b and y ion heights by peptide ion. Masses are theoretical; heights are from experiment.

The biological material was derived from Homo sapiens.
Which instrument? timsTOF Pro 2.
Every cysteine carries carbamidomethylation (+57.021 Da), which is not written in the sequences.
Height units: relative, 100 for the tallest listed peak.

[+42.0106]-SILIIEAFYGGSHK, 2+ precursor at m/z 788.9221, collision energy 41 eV
[
mz 243.13 intens 48 "b2"
mz 356.22 intens 89 "b3"
mz 371.20 intens 52 "y3"
mz 469.30 intens 59 "b4"
mz 485.25 intens 14 "y5"
mz 582.39 intens 27 "b5"
mz 648.31 intens 81 "y6"
mz 782.47 intens 100 "b7"
mz 866.42 intens 43 "y8"
mz 995.46 intens 14 "y9"
mz 1108.54 intens 28 "y10"
mz 1221.63 intens 31 "y11"
mz 1334.71 intens 14 "y12"
]

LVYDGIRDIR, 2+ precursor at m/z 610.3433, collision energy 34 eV
[
mz 288.20 intens 100 "y2"
mz 403.23 intens 24 "y3"
mz 548.27 intens 16 "b5"
mz 672.42 intens 23 "y5"
mz 729.44 intens 9 "y6"
mz 817.46 intens 20 "b7"
mz 932.48 intens 27 "b8"
mz 1007.53 intens 25 "y8"
]

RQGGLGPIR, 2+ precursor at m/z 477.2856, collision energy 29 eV
[
mz 285.17 intens 75 "b2"
mz 342.19 intens 30 "b3"
mz 399.21 intens 38 "b4"
mz 512.29 intens 17 "b5"
mz 555.36 intens 33 "y5"
mz 569.32 intens 100 "b6"
mz 612.38 intens 42 "y6"
mz 666.37 intens 33 "b7"
mz 669.40 intens 46 "y7"
mz 779.45 intens 58 "b8"
mz 797.46 intens 41 "y8"
]

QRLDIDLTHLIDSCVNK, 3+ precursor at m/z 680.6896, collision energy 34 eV
[
mz 261.16 intens 50 "y2"
mz 371.20 intens 60 "b6²⁺"
mz 513.28 intens 14 "b4"
mz 543.27 intens 64 "y9²⁺"
mz 546.79 intens 97 "b9²⁺"
mz 603.34 intens 76 "b10²⁺"
mz 607.29 intens 76 "y5"
mz 626.36 intens 13 "b5"
mz 650.34 intens 56 "y11²⁺"
mz 659.88 intens 100 "b11²⁺"
mz 717.39 intens 29 "b12²⁺"
mz 722.31 intens 63 "y6"
mz 741.39 intens 36 "b6"
mz 760.91 intens 28 "b13²⁺"
mz 835.40 intens 31 "y7"
mz 840.92 intens 14 "b14²⁺"
mz 854.47 intens 17 "b7"
mz 890.46 intens 44 "b15²⁺"
mz 948.48 intens 56 "y8"
mz 955.52 intens 27 "b8"
mz 956.50 intens 88 "y16²⁺"
mz 1085.54 intens 26 "y9"
mz 1186.59 intens 15 "y10"
mz 1205.66 intens 72 "b10"
]

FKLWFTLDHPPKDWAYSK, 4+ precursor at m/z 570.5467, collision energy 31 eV
[
mz 276.17 intens 59 "b2"
mz 361.70 intens 84 "b5²⁺"
mz 389.25 intens 44 "b3"
mz 397.21 intens 76 "y3"
mz 449.23 intens 38 "y7²⁺"
mz 468.25 intens 76 "y4"
mz 546.28 intens 65 "y9²⁺"
mz 575.33 intens 100 "b4"
mz 614.81 intens 59 "y10²⁺"
mz 654.32 intens 40 "y5"
mz 728.86 intens 38 "y12²⁺"
mz 769.35 intens 87 "y6"
mz 994.50 intens 75 "y8"
mz 1051.56 intens 35 "b8"
mz 1091.55 intens 37 "y9"
]

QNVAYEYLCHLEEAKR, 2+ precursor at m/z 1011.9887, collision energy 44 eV
[
mz 342.18 intens 97 "b3"
mz 374.25 intens 91 "y3"
mz 413.21 intens 100 "b4"
mz 576.28 intens 73 "b5"
mz 632.34 intens 72 "y5"
mz 705.32 intens 49 "b6"
mz 745.42 intens 69 "y6"
mz 882.48 intens 88 "y7"
mz 1042.51 intens 69 "y8"
mz 1155.59 intens 84 "y9"
mz 1318.66 intens 27 "y10"
mz 1447.70 intens 70 "y11"
mz 1610.76 intens 14 "y12"
mz 1681.80 intens 15 "y13"
]